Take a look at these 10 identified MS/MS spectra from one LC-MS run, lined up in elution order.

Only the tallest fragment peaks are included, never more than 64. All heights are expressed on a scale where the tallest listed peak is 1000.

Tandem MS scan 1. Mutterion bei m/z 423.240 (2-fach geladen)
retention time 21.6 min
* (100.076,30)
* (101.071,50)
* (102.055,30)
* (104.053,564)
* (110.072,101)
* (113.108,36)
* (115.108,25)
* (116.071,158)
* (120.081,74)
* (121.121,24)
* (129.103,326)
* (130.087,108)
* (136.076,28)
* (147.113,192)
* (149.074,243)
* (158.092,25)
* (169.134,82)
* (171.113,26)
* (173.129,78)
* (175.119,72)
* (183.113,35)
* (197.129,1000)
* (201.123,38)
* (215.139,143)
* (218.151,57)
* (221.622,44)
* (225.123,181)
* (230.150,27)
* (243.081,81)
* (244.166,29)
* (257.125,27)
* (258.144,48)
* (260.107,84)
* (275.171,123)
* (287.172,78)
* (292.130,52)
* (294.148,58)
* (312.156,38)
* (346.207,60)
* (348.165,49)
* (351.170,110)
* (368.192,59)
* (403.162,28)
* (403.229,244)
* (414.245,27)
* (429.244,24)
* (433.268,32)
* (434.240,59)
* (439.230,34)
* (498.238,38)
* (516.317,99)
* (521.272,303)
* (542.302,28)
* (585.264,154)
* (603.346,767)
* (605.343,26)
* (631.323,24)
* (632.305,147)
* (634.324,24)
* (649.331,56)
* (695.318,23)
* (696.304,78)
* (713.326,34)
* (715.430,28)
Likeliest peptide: (+42.01)-TVSLGAGAK (confidence 0.99)
Formula: C36H64N10O13 | Source protein: Nucleophosmin (NPM1, P06748) | Location: 46-54 | Neutral mass: 844.465 Da | Residues the ladder does not order: T1-V2
Peaks accounted for: 116.071 a1, 129.103 y1-H2O, 130.087 y1-NH3, 147.113 y1, 201.123 y2-NH3, 215.139 a2, 218.151 y2, 225.123 b2-H2O, 257.125 internal GAGA, 258.144 y3-NH3, 275.171 y3, 312.156 b3-H2O, 346.207 y4, 403.229 y5, 516.317 y6, 603.346 y7

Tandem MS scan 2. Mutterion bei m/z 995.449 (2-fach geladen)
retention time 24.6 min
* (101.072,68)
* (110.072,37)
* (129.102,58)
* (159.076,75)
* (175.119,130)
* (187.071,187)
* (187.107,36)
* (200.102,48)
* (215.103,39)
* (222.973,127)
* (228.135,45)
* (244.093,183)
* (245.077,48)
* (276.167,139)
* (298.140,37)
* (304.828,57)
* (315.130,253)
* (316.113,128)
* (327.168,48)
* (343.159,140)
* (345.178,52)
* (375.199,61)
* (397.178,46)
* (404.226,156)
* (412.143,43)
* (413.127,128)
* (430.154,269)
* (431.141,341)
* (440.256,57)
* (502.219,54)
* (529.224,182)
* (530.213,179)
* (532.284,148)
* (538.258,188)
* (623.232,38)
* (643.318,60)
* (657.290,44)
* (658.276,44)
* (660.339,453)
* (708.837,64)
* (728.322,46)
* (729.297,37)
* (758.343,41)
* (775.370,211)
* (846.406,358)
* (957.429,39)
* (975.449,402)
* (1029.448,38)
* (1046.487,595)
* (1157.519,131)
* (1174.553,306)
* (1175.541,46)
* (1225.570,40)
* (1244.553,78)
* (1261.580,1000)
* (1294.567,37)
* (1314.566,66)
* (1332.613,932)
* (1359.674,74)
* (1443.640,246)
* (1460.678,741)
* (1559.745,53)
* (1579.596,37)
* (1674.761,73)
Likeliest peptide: DAQDVQASQAEADQQQTR via the M+1 peak (confidence 0.90)
Formula: C77H125N27O35 | Source protein: Ribosome-binding protein 1 (RRBP1, Q9P2E9) | Location: 971-988 | Neutral mass: 1988.883 Da (M+1 peak) | Residues the ladder does not order: D1-A2
Peaks accounted for: 101.072 Q immonium, 159.076 a2, 175.119 y1, 187.071 b2, 187.107 internal DV-CO, 200.102 internal AQ, 215.103 internal DV, 228.135 internal VQ, 244.093 internal QD, 276.167 y2, 315.130 b3, 316.113 internal EAD, 343.159 internal QDV, 404.226 y3, 412.143 b4-H2O, 413.127 b4-NH3, 430.154 b4, 529.224 b5, 532.284 y4, 643.318 y5-NH3, 657.290 b6, 660.339 y5, 728.322 b7, 758.343 y6-NH3, 775.370 y6, 846.406 y7, 957.429 y8-H2O, 975.449 y8, 1029.448 y9-NH3, 1046.487 y9, 1157.519 y10-NH3, 1174.553 y10, 1244.553 y11-NH3, 1261.580 y11, 1332.613 y12, 1443.640 y13-NH3, 1460.678 y13, 1559.745 y14, 1674.761 y15

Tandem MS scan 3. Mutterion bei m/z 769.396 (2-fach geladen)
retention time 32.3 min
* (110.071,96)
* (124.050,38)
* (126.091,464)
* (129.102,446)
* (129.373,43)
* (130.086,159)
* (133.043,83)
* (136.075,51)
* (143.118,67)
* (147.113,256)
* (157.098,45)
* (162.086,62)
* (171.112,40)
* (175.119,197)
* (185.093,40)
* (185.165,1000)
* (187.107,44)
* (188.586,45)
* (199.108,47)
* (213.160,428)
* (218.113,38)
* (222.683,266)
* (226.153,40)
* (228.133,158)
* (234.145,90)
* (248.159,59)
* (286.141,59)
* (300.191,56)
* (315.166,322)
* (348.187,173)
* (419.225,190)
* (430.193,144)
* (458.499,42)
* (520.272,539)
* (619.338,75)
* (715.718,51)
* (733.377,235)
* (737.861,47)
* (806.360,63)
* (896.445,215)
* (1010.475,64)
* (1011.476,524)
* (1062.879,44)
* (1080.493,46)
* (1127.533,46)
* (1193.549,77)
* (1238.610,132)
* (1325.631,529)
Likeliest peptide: IVSGK(+42.01)DYNVTANSK (confidence 0.99)
Formula: C66H108N18O24 | Source protein: L-lactate dehydrogenase A chain (LDHA, P00338) | Location: 77-90 | Neutral mass: 1536.777 Da | Residues the ladder does not order: I1-V2, G4-K5
Peaks accounted for: 126.091 K(ac)-NH3 immonium, 129.102 y1-H2O, 130.086 y1-NH3, 136.075 Y immonium, 143.118 K(ac) immonium, 147.113 y1, 185.165 a2, 187.107 internal VS, 213.160 b2, 228.133 internal GK(+42.01), 234.145 y2, 286.141 internal K(+42.01)D, 300.191 b3, 315.166 internal SGK(+42.01), 348.187 y3, 419.225 y4, 430.193 internal SGK(+42.01)D, 520.272 y5, 619.338 y6, 733.377 y7, 896.445 y8, 1011.476 y9, 1238.610 y11, 1325.631 y12

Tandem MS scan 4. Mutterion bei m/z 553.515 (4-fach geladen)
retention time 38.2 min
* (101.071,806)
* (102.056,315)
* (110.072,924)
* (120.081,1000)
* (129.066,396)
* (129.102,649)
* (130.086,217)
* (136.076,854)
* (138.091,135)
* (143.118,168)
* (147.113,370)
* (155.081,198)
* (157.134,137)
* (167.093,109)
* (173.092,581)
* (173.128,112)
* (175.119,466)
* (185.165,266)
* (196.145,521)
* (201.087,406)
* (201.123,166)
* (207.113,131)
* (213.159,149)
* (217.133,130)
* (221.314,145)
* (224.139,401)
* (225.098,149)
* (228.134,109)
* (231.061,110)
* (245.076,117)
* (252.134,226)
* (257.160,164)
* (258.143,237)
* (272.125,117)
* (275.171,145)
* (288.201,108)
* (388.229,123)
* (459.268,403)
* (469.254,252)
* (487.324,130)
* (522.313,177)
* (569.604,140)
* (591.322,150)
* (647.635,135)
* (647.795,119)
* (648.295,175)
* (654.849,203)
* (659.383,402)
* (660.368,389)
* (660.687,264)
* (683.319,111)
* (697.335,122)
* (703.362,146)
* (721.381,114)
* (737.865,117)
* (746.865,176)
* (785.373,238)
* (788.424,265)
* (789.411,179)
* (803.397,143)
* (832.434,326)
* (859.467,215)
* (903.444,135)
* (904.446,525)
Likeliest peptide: (+43.01)-LNFSHGSHEYHAESIANVR (confidence 0.99)
Formula: C95H139N31O31 | Source protein: Pyruvate kinase PKLR (PKLR, P30613) | Location: 117-135 | Neutral mass: 2210.031 Da | Residues the ladder does not order: L1-N2, F3-S4, G6-H11, S14-I15, N17-V18
Peaks accounted for: 102.056 E immonium, 110.072 H immonium, 120.081 F immonium, 129.102 a1, 136.076 Y immonium, 175.119 y1, 257.160 y2-NH3, 388.229 y3, 459.268 y4, 569.604 y15^3, 647.635 y17^3, 659.383 y6, 785.373 y14^2, 788.424 y7, 859.467 y8

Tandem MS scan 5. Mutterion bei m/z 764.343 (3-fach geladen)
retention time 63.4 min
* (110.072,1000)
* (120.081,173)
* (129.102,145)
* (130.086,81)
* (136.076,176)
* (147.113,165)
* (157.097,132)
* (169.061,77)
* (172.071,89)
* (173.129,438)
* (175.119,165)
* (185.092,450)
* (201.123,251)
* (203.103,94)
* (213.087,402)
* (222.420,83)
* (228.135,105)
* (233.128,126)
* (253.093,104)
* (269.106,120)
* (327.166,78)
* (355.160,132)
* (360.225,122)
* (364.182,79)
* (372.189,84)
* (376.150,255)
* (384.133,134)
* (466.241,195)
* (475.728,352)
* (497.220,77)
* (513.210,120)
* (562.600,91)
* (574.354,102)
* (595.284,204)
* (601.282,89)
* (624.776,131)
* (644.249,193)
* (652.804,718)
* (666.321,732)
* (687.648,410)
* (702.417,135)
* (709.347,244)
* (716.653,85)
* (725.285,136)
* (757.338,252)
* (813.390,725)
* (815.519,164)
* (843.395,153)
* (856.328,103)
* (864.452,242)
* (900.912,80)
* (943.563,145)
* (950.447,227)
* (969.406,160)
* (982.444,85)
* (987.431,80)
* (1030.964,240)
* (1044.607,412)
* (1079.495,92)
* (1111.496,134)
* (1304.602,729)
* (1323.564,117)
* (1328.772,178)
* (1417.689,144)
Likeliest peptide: (+42.01)-TSPYDHMLPGAEHFAEYAGR (confidence 0.99)
Formula: C102H143N27O32S | Source protein: 3-mercaptopyruvate sulfurtransferase (MPST, P25325) | Location: 69-88 | Neutral mass: 2290.007 Da | Residues the ladder does not order: T1-S2, H6-M7, P9-A11, Y17-G19
Peaks accounted for: 110.072 H immonium, 120.081 F immonium, 136.076 Y immonium, 157.097 internal SP-CO, 175.119 y1, 185.092 internal SP, 203.103 a2, 213.087 b2-H2O, 253.093 internal DH, 269.106 internal HM, 355.160 internal PGAE, 376.150 internal PYD, 384.133 internal DHM, 466.241 y4, 475.728 y8^2, 497.220 internal DHML, 513.210 internal PYDH, 595.284 y5, 644.249 internal PYDHM, 652.804 y12^2, 666.321 y6, 687.648 y18^3, 709.347 y13^2, 725.285 b6-H2O, 757.338 internal PYDHML, 813.390 y7, 843.395 y15^2, 856.328 b7-H2O, 900.912 y16^2, 950.447 y8, 969.406 b8-H2O, 982.444 y17^2, 987.431 b8, 1030.964 y18^2, 1079.495 y9, 1304.602 y12, 1323.564 b12-H2O, 1417.689 y13

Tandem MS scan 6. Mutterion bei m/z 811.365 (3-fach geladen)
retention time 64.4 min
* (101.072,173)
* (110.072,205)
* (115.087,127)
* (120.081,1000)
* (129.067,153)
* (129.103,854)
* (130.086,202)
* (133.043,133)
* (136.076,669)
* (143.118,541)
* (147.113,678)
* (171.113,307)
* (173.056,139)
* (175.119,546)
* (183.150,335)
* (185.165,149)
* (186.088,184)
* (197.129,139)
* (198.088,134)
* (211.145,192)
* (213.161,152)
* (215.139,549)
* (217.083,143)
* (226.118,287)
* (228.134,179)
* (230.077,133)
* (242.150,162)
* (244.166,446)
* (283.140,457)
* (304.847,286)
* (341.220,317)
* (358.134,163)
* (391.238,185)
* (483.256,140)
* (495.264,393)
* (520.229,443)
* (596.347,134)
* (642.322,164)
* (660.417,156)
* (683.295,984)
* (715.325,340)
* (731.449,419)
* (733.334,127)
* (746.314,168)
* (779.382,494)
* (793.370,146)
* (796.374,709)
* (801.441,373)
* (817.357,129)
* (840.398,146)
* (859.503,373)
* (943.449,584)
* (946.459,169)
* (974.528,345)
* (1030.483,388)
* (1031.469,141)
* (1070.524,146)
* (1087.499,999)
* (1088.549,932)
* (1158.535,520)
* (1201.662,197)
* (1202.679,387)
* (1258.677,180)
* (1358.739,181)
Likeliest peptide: SGEC(+57.02)QLAAVDGGQAGSFLYC(+57.02)NAR via the M+1 peak (confidence 0.90)
Formula: C100H155N31O36S2 | Source protein: Sialidase-4 (NEU4, Q8WWR8) | Location: 220-242 | Neutral mass: 2431.073 Da (M+1 peak) | Residues the ladder does not order: S1-A7, V9-Q13, C20-A22
Peaks accounted for: 101.072 Q immonium, 120.081 F immonium, 133.043 C(cam) immonium, 136.076 Y immonium, 175.119 y1, 230.077 internal DGG, 242.150 internal AAV, 358.134 internal DGGQ, 520.229 y4, 683.295 y5, 746.314 b7, 796.374 y6, 817.357 b8, 943.449 y7, 1030.483 y8, 1087.499 y9, 1158.535 y10

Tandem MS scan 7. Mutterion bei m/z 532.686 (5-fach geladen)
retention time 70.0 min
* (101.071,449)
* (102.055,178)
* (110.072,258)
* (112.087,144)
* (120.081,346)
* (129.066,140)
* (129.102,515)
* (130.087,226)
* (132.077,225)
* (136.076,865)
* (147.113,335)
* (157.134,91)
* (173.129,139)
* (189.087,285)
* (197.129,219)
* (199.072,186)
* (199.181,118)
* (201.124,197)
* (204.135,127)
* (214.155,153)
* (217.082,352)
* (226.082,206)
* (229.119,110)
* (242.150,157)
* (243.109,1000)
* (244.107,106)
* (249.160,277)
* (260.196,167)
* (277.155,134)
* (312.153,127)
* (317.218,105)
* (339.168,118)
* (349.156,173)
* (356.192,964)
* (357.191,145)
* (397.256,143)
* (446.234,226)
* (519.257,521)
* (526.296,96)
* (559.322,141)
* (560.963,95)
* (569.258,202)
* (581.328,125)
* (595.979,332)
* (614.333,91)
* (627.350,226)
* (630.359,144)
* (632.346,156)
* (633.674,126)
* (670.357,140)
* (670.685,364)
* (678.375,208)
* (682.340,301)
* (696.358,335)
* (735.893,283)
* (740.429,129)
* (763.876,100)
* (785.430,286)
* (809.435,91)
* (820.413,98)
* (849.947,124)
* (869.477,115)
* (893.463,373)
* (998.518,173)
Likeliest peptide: NQIYIQLSEVDKTKEELTEHIK via the M+1 peak (confidence 0.90)
Formula: C117H192N30O40 | Neutral mass: 2658.394 Da (M+1 peak) | Residues the ladder does not order: N1-Q2, T13-K14
Peaks accounted for: 101.071 Q immonium, 102.055 E immonium, 110.072 H immonium, 129.102 y1-H2O, 130.087 y1-NH3, 136.076 Y immonium, 147.113 y1, 173.129 internal LS-CO, 189.087 internal SE-CO, 199.072 internal SE-H2O, 201.124 internal LS, 214.155 internal QI-CO, 217.082 internal SE, 226.082 b2-NH3, 229.119 internal EV, 242.150 internal QI, 243.109 b2, 249.160 internal IY-CO, 260.196 y2, 277.155 internal IY, 339.168 b3-NH3, 356.192 b3, 397.256 y3, 519.257 b4, 526.296 y4, 595.979 y15^3, 614.333 y10^2, 627.350 y5, 632.346 b5, 633.674 y16^3, 678.375 y11^2, 735.893 y12^2, 740.429 y6, 785.430 y13^2, 849.947 y14^2, 869.477 y7, 893.463 y15^2, 998.518 y8

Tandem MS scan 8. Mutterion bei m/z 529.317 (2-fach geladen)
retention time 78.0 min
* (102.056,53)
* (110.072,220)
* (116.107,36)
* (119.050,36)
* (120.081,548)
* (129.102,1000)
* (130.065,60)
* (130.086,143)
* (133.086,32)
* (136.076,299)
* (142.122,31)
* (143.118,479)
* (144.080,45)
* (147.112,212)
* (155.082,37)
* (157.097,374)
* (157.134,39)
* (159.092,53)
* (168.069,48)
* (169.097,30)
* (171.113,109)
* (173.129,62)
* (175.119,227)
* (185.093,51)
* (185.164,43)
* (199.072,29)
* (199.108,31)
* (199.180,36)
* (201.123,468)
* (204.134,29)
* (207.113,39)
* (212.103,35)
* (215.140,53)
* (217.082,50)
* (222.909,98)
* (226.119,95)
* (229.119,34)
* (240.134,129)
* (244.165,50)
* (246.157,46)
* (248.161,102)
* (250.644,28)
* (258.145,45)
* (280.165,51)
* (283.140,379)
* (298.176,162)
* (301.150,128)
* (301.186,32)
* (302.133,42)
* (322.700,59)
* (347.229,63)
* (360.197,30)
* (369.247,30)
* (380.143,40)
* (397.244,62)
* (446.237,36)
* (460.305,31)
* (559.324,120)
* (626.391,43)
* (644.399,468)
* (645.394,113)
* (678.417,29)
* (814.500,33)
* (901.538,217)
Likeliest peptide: (+43.01)-LSGLPSLVTK (confidence 0.99)
Formula: C47H84N12O15 | Source protein: Peroxisomal acyl-coenzyme A oxidase 2 (ACOX2, Q99424) | Location: 420-429 | Neutral mass: 1056.619 Da | Residues the ladder does not order: P5-S6
Peaks accounted for: 129.102 a1, 130.086 y1-NH3, 143.118 internal GL-CO, 147.112 y1, 157.097 b1, 171.113 internal GL, 173.129 internal SL-CO, 185.093 internal PS, 201.123 internal SL, 226.119 b2-H2O, 240.134 internal SGL-H2O, 248.161 y2, 258.145 internal SGL, 280.165 internal LPS-H2O, 283.140 b3-H2O, 298.176 internal LPS, 301.150 b3, 322.700 y6^2, 347.229 y3, 397.244 internal PSLV, 460.305 y4, 626.391 y6-H2O, 644.399 y6, 814.500 y8, 901.538 y9

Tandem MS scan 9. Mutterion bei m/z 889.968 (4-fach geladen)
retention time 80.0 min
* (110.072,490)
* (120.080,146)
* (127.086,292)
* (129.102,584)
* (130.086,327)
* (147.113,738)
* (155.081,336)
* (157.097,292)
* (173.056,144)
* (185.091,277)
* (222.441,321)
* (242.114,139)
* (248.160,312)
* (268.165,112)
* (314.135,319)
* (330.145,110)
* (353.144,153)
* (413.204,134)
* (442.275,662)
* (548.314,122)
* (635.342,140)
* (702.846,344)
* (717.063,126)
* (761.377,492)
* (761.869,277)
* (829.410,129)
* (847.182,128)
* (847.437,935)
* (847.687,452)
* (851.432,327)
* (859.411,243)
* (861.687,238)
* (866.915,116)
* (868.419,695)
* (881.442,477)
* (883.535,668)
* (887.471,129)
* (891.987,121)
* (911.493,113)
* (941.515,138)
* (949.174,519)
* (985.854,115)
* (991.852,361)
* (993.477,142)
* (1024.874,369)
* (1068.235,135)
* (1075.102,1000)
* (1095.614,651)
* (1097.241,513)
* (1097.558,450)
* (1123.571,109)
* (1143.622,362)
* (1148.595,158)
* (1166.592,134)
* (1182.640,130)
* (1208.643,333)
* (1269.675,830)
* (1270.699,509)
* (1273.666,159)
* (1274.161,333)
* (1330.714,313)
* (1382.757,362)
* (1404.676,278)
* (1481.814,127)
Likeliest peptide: IGPSEVENALMEHPAVVETAVISSPDPVRGEVVK via the M+1 peak (confidence 0.90)
Formula: C155H255N41O52S | Source protein: Acyl-coenzyme A synthetase ACSM2A, mitochondrial (ACSM2A, Q08AH3) | Location: 473-506 | Neutral mass: 3555.843 Da (M+1 peak) | Residues the ladder does not order: I1-G2, S4-E5, E7-L10, M11-E12, P14-V16, E18-A20, P25-D26, P27-V33
Peaks accounted for: 110.072 H immonium, 129.102 y1-H2O, 130.086 y1-NH3, 147.113 y1, 242.114 internal GPS, 268.165 b3, 314.135 internal PSE, 413.204 internal PSEV, 442.275 y8^2, 548.314 y10^2, 635.342 y12^2, 717.063 y21^3, 829.410 b16-NH3^2, 847.182 y32^4, 847.437 y32^4+i, 847.687 y32^4+2i, 883.535 y8, 891.987 y17^2, 941.515 y18^2, 991.852 y28^3, 993.477 b10-NH3, 1024.874 y29^3, 1075.102 y21^2, 1095.614 y10, 1143.622 y22^2, 1182.640 y11, 1269.675 y12, 1273.666 y24^2, 1274.161 y24^2+i, 1382.757 y13, 1481.814 y14

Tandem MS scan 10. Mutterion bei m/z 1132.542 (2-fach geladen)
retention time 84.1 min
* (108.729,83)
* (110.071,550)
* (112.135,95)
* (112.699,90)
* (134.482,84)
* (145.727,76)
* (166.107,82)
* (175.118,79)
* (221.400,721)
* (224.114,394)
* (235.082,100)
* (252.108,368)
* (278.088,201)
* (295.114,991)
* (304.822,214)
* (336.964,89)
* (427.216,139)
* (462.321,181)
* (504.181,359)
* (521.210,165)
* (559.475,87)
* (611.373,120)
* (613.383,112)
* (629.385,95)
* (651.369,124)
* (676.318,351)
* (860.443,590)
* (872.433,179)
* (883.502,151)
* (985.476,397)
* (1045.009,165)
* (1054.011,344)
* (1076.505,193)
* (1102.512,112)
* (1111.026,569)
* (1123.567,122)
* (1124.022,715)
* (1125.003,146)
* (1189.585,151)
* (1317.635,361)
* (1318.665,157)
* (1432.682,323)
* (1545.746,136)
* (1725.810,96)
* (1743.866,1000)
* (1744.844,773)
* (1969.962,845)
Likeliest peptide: (+43.01)-NHPEPTLDQLTDALGGNLC(+57.02)R (confidence 0.99)
Formula: C93H150N30O34S | Source protein: Aldehyde oxidase (AOX1, Q06278) | Location: 131-150 | Neutral mass: 2263.069 Da | Residues the ladder does not order: P3-E4, P5-T6, T11-D12, A13-L14, G15-C19
Peaks accounted for: 110.071 H immonium, 175.118 y1, 278.088 b2-NH3, 295.114 b2, 427.216 internal PTLD, 504.181 b4-NH3, 521.210 b4, 676.318 y6, 860.443 y8, 872.433 y16^2, 985.476 y18^2, 1045.009 y19-H2O^2, 1054.011 y19^2, 1076.505 y10, 1124.022 precursor-NH3^2, 1189.585 y11, 1317.635 y12, 1432.682 y13, 1545.746 y14, 1743.866 y16, 1969.962 y18

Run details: The sample under study is from Homo sapiens. Conditions of this sample: material: liver tissue; method: LC-MS/MS, Q Exactive HF. Proteins were subjected to digestion with trypsin. The peptide ions were fragmented by HCD.